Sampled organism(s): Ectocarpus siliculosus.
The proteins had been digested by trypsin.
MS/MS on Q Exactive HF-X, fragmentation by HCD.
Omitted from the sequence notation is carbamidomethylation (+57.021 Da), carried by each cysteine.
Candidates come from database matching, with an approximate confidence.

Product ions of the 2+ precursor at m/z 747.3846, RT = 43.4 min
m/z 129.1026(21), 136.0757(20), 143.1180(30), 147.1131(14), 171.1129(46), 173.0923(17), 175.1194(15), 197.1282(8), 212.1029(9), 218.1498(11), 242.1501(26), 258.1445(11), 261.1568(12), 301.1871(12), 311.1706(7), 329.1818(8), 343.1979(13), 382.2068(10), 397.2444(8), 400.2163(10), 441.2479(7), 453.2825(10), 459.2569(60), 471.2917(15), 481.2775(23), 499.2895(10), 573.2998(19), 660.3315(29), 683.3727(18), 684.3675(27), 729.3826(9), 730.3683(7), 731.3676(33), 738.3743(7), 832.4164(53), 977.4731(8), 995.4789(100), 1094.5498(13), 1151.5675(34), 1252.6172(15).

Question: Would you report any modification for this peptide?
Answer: No, none to report.

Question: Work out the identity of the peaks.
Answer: 147.1131 [y(1)+]; 261.1568 [y(3)+]; 459.2569 [y(5)+]; 573.2998 [y(6)+]; 660.3315 [y(7)+]; 731.3676 [y(8)+]; 832.4164 [y(9)+]; 995.4789 [y(10)+]; 1094.5498 [y(11)+]; 1151.5675 [y(12)+]; 1252.6172 [y(13)+]; 171.1129 [b(2)+]; 242.1501 [b(3)+]; 343.1979 [b(4)+]; 400.2163 [b(5)+]; 499.2895 [b(6)+]; 129.1026 [y(1)-H2O+]; 441.2479 [y(5)-H2O+]; 977.4731 [y(10)-H2O+]; 382.2068 [b(5)-H2O+]; 481.2775 [b(6)-H2O+]; 143.1180 [a(2)+]; 471.2917 [a(6)+]; 738.3743 [precursor-H2O++]; 173.0923 [internal-AT]; 212.1029 [internal-NP]; 258.1445 [internal-TGV]; 329.1818 [internal-ATGV]; 136.0757 [imm. Y]

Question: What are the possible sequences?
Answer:
* GLATGVYTASNPTGGK, 99%